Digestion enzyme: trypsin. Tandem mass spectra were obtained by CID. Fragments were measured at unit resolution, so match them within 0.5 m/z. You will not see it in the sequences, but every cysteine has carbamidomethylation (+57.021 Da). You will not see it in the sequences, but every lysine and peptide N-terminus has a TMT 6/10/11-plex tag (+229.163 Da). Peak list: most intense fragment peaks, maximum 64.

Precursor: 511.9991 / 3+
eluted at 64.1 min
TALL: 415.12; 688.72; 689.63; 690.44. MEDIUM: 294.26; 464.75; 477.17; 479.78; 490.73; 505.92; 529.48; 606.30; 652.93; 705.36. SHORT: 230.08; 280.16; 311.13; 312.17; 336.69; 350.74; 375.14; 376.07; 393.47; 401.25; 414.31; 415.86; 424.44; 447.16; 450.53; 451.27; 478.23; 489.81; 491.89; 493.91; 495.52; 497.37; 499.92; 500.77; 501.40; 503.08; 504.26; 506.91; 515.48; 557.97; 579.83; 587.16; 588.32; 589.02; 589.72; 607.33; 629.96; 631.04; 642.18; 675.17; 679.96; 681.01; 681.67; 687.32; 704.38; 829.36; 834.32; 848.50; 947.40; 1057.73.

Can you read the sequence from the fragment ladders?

Precursor m/z 511.9991 at 3+ works out to 1532.975 Da neutral mass.

Stepping through the y ions from the C-terminus, beginning from water plus a proton (19.018):
y1 376.07: +357.05 = K(+229.16)
y2 477.17: +101.10 = T
y3 606.30: +129.13 = E
y4 705.36: +99.06 = V
y5 834.32: +128.96 = E
y6 947.40: +113.08 = L/I
From the final y ion to the whole peptide (MH+): 586.58 = K(+229.16) with the terminal +229.16

For the b series, read from the N-terminus and start from a proton (1.007):
b ion 829.36: +828.35 = residues left unassigned
b ion 1057.73: +228.37 = a gap that could be D + L/I, or E + V, or M + P, or N + N
Subtract the last b ion from the whole peptide (MH+, less water): 458.24 = a gap that could be K(+229.16) + T

The peptide matched here is KIEVETK; its mass is calculated as 1532.975 Da. Telling L from I takes more than these masses.

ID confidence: 98%
Peak identities: 376.07 y1, 477.17 y2, 606.30 y3, 705.36 y4, 834.32 y5, 947.40 y6, 294.26 b1^2, 350.74 b2^2, 829.36 b3, 415.12 b3^2, 464.75 b4^2, 1057.73 b5, 529.48 b5^2, 579.83 b6^2, 588.32 y3-H2O, 505.92 p-H2O^3, 478.23 y2 iso1, 607.33 y3 iso1